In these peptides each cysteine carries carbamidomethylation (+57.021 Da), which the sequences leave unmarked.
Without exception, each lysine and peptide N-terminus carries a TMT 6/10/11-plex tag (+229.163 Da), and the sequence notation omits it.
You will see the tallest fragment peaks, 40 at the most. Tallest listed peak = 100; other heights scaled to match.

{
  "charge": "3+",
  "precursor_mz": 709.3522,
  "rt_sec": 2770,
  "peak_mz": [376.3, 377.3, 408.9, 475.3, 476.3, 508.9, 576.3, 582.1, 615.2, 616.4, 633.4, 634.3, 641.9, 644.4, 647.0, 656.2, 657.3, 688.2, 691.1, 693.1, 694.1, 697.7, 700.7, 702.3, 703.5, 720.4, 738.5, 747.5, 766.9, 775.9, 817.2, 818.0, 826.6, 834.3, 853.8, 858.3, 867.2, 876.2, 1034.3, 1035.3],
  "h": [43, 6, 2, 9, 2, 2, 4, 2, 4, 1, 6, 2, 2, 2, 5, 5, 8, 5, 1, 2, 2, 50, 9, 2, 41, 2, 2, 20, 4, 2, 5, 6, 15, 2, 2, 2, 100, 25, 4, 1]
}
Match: ENCNSSIEENSGTVK (confidence 0.99)
Modified residues: only the fixed ones; Calculated monoisotopic mass: 2125.0363 Da; Explained intensity: 68%; Bond coverage: 5 of 14; Protein: Nestin (Nes, Q6P5H2); Position in protein: 560-574; Observed mass: 2125.035 Da; Residues whose order the peaks leave open: E1-I7, E8-N10, S11-G12
Fragment ions: [(867.2, "b14-H2O²⁺"), (376.3, "y1"), (703.5, "precursor-H2O³⁺"), (876.2, "b14²⁺ or y14-NH3²⁺"), (747.5, "y12²⁺ or b11²⁺"), (826.6, "b13²⁺"), (475.3, "y2"), (377.3, "y1 isotope"), (766.9, "b12-H2O²⁺"), (576.3, "y3"), (1034.3, "b7"), (508.9, "b7-H2O²⁺"), (720.4, "y5"), (476.3, "y2 isotope"), (1035.3, "b7 isotope")]

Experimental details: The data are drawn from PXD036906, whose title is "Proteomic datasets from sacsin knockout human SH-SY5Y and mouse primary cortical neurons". Organism: Mus musculus. Enzymatic digestion was performed using trypsin. MS/MS fragmentation: CID. Fragment tolerance: 0.5 m/z.